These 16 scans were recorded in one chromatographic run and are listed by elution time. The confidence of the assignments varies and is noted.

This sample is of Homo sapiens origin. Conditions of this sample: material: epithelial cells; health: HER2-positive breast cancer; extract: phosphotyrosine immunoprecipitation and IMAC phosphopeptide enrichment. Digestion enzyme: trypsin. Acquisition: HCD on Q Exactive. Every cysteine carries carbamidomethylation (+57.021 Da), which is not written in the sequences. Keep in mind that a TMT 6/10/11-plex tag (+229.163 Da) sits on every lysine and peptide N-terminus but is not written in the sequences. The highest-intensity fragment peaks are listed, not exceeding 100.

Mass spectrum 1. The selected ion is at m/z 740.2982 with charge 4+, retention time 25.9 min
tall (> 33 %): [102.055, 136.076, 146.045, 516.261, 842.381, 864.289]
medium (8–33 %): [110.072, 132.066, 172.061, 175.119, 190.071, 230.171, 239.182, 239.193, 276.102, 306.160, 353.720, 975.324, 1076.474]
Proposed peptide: DGGGPGGDYAAM[Oxidation]GACPASEQGY[Phospho]EEMR
Conf.: toss-up
Peak labels:
102.055: Imm-E
136.076: Imm-Y
175.119: y1
230.171: tag ion
276.102: int AM[Oxidation]G
306.160: y2
516.261: b4
842.381: b8
864.289: y6
975.324: y7-NH3
1076.474: b10

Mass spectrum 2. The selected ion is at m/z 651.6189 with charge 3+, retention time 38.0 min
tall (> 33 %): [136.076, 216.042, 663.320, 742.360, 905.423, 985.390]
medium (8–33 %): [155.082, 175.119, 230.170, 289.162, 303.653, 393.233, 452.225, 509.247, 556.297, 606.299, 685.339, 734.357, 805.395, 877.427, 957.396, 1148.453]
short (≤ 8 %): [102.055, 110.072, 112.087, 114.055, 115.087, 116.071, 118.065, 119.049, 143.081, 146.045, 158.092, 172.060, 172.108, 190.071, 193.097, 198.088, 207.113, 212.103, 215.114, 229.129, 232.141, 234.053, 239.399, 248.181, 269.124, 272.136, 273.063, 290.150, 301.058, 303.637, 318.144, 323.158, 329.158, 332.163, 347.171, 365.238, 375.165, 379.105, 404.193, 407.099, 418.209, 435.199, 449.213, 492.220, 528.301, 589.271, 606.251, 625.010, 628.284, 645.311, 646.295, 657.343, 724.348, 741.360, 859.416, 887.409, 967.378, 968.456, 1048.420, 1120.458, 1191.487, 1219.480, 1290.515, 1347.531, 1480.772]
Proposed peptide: YYEGYY[Phospho]AAGPGYGGR
Conf.: toss-up
Could also be: YYEGY[Phospho]YAAGPGYGGR [toss-up]
Same sequence; the site is what is uncertain.
Peak labels (top candidate):
102.055: Imm-E
112.087: Imm-R-NH3
115.087: int AA-CO
136.076: Imm-Y
143.081: int AA
155.082: int GP
158.092: y1-NH3
175.119: y1
212.103: int GPG
215.114: y2-NH3
216.042: Imm-Y(ph)
230.170: tag ion
232.141: y2
272.136: y3-NH3
289.162: y3
303.653: y6++
318.144: int PGY
332.163: y7++
365.238: a1
375.165: int GPGY
379.105: int YY[Phospho]-CO
393.233: b1
407.099: int YY[Phospho]
435.199: y4-NH3
452.225: y4
492.220: y5-NH3
509.247: y5
528.301: a2
556.297: b2
589.271: y6-NH3
606.251: y11++
606.299: y6
646.295: y7-NH3
657.343: a3
663.320: y7
685.339: b3
724.348: b4-H2O
734.357: y8
742.360: b4
805.395: y9
877.427: a5
887.409: b5-H2O
905.423: b5
1048.420: y10
1120.458: a6
1148.453: b6
1219.480: b7
1290.515: b8

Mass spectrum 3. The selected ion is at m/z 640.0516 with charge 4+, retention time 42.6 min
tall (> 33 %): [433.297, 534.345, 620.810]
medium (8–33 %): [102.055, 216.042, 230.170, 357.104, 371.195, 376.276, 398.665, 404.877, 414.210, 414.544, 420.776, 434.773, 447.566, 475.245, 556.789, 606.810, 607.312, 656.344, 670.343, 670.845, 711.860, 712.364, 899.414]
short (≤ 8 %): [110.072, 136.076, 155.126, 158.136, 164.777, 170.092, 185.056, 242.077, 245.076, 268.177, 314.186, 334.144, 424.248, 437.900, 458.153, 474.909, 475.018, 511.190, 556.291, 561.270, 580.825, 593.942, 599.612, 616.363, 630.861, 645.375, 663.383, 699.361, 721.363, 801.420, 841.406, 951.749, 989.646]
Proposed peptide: SKGHY[Phospho]EVT[Phospho]GSDDETGK
Conf.: very likely
Could also be: SKGHY[Phospho]EVTGS[Phospho]DDETGK [long shot]
Same sequence; the site is what is uncertain.
Modifications: phosphorylation on Y5 and phosphorylation on T8
Peak labels (top candidate):
102.055: Imm-E
110.072: Imm-H
136.076: Imm-Y
216.042: Imm-Y(ph)
230.170: tag ion
245.076: int DE
371.195: b5+++
376.276: y1
414.210: b6+++
414.544: b6+++ M+1
433.297: y2
434.773: b4++
534.345: y3
556.291: b5++
620.810: b6++
645.375: y4-H2O
663.383: y4
670.343: b7++
670.845: b7++ M+1
711.860: b8-H3PO4++
841.406: b11-H3PO4++

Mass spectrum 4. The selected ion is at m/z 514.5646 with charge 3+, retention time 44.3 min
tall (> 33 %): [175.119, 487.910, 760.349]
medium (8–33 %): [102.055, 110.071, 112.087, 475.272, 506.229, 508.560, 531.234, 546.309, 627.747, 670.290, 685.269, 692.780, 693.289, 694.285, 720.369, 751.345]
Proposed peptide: SSLY[Phospho]NHY[Phospho]LR
Conf.: very likely
Modifications: phosphorylation on Y4 and phosphorylation on Y7
Peak labels:
110.071: Imm-H
112.087: Imm-R-NH3
175.119: y1
506.229: b6++
508.560: p-H2O+++
531.234: y3
627.747: b7++
760.349: b4

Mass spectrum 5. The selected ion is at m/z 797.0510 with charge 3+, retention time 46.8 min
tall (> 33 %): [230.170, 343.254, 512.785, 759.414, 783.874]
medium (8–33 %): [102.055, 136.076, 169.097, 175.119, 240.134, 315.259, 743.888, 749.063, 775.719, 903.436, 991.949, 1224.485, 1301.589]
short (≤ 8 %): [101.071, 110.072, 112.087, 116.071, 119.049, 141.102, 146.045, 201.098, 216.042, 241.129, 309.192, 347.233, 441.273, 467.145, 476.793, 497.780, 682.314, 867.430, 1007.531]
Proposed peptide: LPPRSEDIY[Phospho]ADPAAYVM[Oxidation]R
Conf.: very likely
Could also be: LPPRSEDIYADPAAY[Phospho]VM[Oxidation]R [long shot]
Same sequence; the site is what is uncertain.
Modifications: phosphorylation on Y9 and oxidation on M17
Peak labels (top candidate):
102.055: Imm-E
112.087: Imm-R-NH3
136.076: Imm-Y
141.102: int PA-CO
169.097: int PA
175.119: y1
216.042: Imm-Y(ph)
230.170: tag ion
240.134: int PAA
315.259: a1
343.254: b1
347.233: b4++
512.785: b7++
682.314: int PPRSED
759.414: y7-CH4SO
775.719: p-CH4SO+++
783.874: b11++
903.436: b14++
1007.531: b7-NH3
1301.589: y11-CH4SO

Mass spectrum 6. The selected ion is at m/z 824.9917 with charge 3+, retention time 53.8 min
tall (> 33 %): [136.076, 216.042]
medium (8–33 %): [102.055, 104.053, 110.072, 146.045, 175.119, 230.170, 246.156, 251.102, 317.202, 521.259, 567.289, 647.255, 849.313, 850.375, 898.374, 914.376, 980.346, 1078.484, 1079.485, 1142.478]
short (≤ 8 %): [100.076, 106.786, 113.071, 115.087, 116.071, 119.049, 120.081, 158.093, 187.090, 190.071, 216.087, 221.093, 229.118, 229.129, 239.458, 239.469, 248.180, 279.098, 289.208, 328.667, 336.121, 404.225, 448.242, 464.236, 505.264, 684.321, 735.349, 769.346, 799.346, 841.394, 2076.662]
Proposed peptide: SM[Oxidation]GYDDLDYGMMSDY[Phospho]GTAR
Conf.: very likely
Could also be: SM[Oxidation]GYDDLDY[Phospho]GMMSDYGTAR [long shot]
Same sequence; the site is what is uncertain.
Modifications: oxidation on M2 and phosphorylation on Y15
Peak labels (top candidate):
104.053: Imm-M
136.076: Imm-Y
158.093: y1-NH3
175.119: y1
216.042: Imm-Y(ph)
221.093: int GY
229.118: int DL
229.129: y2-NH3
230.170: tag ion
246.156: y2
251.102: int YD-CO
279.098: int YD
289.208: a1
317.202: b1
336.121: int GYD
404.225: y4
464.236: b2
521.259: b3
647.255: y5
684.321: b4
735.349: b5-CH4SO
799.346: b5
849.313: y7
850.375: b6-CH4SO
914.376: b6
980.346: y8
1078.484: b8-CH4SO
1142.478: b8

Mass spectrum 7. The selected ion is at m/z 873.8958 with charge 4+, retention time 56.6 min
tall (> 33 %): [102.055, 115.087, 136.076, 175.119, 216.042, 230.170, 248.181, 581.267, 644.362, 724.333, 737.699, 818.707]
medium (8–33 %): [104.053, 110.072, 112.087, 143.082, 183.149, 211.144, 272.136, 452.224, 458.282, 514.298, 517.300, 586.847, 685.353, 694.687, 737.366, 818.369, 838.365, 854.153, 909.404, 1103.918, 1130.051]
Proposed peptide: LDKELDDYREESEEY[Phospho]MAAADEYNR
Conf.: likely
Could also be: LDKELDDY[Phospho]REESEEYMAAADEYNR [long shot]
Same sequence; the site is what is uncertain.
Peak labels (top candidate):
102.055: Imm-E
104.053: Imm-M
112.087: Imm-R-NH3
136.076: Imm-Y
175.119: y1
216.042: Imm-Y(ph)
230.170: tag ion
272.136: y2-NH3
452.224: y3
458.282: b2
581.267: y4
586.847: b6++
644.362: b7++
737.366: b14+++
737.699: b14+++ M+1
818.369: b15+++
838.365: y7
909.404: y8

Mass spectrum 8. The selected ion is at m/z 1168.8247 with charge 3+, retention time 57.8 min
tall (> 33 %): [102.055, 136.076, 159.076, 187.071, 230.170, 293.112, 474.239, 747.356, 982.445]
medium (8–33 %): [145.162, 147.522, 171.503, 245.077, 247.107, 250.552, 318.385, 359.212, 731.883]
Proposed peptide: EDMAALEKDY[Phospho]EEVGADSADGEDEGEEY
Conf.: toss-up
Could also be: EDMAALEKDYEEVGADS[Phospho]ADGEDEGEEY [long shot]
Same sequence; the site is what is uncertain.
Peak labels (top candidate):
102.055: Imm-E
136.076: Imm-Y
230.170: tag ion
293.112: y2-H2O
359.212: b1
474.239: b2
747.356: b5

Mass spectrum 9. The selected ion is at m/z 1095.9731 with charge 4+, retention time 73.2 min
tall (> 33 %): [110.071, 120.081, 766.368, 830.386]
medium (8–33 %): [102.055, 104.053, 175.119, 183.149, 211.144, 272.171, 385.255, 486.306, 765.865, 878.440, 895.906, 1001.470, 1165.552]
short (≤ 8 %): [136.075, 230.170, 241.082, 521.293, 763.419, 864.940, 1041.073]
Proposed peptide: YQLEDESAHLDEMPLMMSEEGFENEESDY[Phospho]HTLPR
Conf.: likely
Could also be: YQLEDESAHLDEMPLMMSEEGFENEES[Phospho]DYHTLPR [long shot]; YQLEDESAHLDEMPLMMS[Phospho]EEGFENEESDYHTLPR [long shot]
Same sequence; the site is what is uncertain.
Peak labels (top candidate):
102.055: Imm-E
104.053: Imm-M
110.071: Imm-H
120.081: Imm-F
136.075: Imm-Y
175.119: y1
183.149: int PL-CO
211.144: int PL
230.170: tag ion
272.171: y2
385.255: y3
486.306: y4
521.293: b2
763.419: b4
765.865: b11++
766.368: b11++ M+1
830.386: b12++
878.440: b5
895.906: b13++
1165.552: b8

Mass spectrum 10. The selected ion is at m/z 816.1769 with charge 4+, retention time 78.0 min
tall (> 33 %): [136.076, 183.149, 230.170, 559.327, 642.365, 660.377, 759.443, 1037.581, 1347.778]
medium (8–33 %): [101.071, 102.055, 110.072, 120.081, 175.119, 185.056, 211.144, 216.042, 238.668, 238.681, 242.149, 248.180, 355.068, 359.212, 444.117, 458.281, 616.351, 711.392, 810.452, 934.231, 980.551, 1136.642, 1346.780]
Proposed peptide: EVTTVLQADSAEY[Phospho]AQPLVGGIVGTLHQR
Conf.: likely
Could also be: EVTTVLQADS[Phospho]AEYAQPLVGGIVGTLHQR [long shot]
Same sequence; the site is what is uncertain.
Peak labels (top candidate):
101.071: Imm-Q
102.055: Imm-E
110.072: Imm-H
136.076: Imm-Y
175.119: y1
183.149: int PL-CO
211.144: int PL
216.042: Imm-Y(ph)
230.170: tag ion
242.149: int LQ
359.212: b1
444.117: int AEY[Phospho]
458.281: b2
559.327: b3
642.365: b4-H2O
660.377: b4
711.392: y6
759.443: b5
810.452: y7
980.551: y9
1037.581: y10
1136.642: y11
1346.780: y13
1347.778: y13 M+1

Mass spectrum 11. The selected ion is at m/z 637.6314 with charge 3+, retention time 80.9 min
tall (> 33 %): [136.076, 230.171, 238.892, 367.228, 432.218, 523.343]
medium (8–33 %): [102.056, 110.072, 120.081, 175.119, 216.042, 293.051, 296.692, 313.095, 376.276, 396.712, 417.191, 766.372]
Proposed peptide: HAS[Phospho]LDGASPY[Phospho]FK
Conf.: very likely
Modifications: phosphorylation on S3 and phosphorylation on Y10
Peak labels:
110.072: Imm-H
120.081: Imm-F
136.076: Imm-Y
216.042: Imm-Y(ph)
230.171: tag ion
367.228: b1
376.276: y1
396.712: b6-H3PO4++
417.191: b5++
432.218: y4++
523.343: y2
766.372: y3

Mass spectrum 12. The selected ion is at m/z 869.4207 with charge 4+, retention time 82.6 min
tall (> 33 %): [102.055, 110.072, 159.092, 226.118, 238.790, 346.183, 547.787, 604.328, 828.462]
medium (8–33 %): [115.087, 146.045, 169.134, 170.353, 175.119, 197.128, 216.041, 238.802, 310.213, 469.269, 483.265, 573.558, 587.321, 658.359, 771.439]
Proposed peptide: ELDALGHELPVLAPQWEGY[Phospho]DELQTDGNR
Conf.: very likely
Modifications: phosphorylation on Y19
Peak labels:
102.055: Imm-E
110.072: Imm-H
159.092: Imm-W
169.134: int PV-CO
175.119: y1
197.128: int PV
216.041: Imm-Y(ph)
226.118: int PQ
310.213: int LPV
346.183: y3
483.265: b7++
547.787: b8++
587.321: b3
604.328: b9++
658.359: b4
771.439: b5
828.462: b6

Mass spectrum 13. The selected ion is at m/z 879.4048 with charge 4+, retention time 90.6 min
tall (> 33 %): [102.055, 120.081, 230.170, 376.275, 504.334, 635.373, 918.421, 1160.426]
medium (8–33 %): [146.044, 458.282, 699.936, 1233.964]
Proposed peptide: LDETDDPDDY[Phospho]GDRESGCSFVLALMQK
Conf.: toss-up
Peak labels:
102.055: Imm-E
120.081: Imm-F
230.170: tag ion
376.275: y1
458.282: b2
504.334: y2
635.373: y3
918.421: b6
1160.426: b18-NH3++
1233.964: b19-NH3++

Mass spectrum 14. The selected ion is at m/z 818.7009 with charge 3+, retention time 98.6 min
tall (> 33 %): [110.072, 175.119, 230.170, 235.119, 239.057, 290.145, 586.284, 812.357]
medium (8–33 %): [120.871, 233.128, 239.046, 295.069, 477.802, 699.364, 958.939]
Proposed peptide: LY[Phospho]LQSPHSYEDPYFDDR
Conf.: very likely
Modifications: phosphorylation on Y2
Peak labels:
110.072: Imm-H
175.119: y1
230.170: tag ion
235.119: int PH
290.145: y2
586.284: b2
699.364: b3
812.357: y6

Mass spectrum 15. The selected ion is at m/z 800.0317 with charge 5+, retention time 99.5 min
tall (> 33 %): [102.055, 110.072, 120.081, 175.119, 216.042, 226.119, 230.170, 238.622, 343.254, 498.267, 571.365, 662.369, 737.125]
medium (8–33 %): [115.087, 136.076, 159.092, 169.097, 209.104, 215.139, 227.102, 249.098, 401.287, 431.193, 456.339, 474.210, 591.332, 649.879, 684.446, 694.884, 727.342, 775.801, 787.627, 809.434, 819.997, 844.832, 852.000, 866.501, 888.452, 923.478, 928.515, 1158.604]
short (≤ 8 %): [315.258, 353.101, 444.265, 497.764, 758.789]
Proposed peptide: LLDIDETEY[Phospho]HADGGKVPIKWM[Oxidation]ALESILR
Conf.: toss-up
Could also be: LLDIDETEYHADGGKVPIKWM[Oxidation]ALES[Phospho]ILR [long shot]
Same sequence; the site is what is uncertain.
Peak labels (top candidate):
102.055: Imm-E
110.072: Imm-H
136.076: Imm-Y
159.092: Imm-W
175.119: y1
216.042: Imm-Y(ph)
230.170: tag ion
315.258: a1
343.254: b1
401.287: y3
456.339: b2
571.365: b3
684.446: b4
928.515: b6
1158.604: b8

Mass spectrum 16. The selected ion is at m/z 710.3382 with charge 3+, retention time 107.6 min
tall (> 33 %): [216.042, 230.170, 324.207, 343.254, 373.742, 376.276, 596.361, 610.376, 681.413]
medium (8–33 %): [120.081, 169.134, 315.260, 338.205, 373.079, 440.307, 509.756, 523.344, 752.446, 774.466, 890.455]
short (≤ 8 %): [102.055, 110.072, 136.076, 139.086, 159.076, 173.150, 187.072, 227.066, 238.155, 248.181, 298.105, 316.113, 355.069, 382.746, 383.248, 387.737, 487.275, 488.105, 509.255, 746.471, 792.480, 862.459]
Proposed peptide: LPSS[Phospho]PVY[Phospho]EDAASFK
Conf.: likely
Could also be: LPS[Phospho]SPVY[Phospho]EDAASFK [long shot]
Same sequence; the site is what is uncertain.
Peak labels (top candidate):
102.055: Imm-E
120.081: Imm-F
136.076: Imm-Y
159.076: int AS
187.072: int DA
216.042: Imm-Y(ph)
230.170: tag ion
298.105: int EDA-H2O
315.260: a1
316.113: int EDA
343.254: b1
355.069: int Y[Phospho]E-H2O
373.079: int Y[Phospho]E
376.276: y1
440.307: b2
488.105: int Y[Phospho]ED
523.344: y2
596.361: b4-H3PO4
610.376: y3
681.413: y4
752.446: y5
792.480: b6-H3PO4
862.459: a6
890.455: b6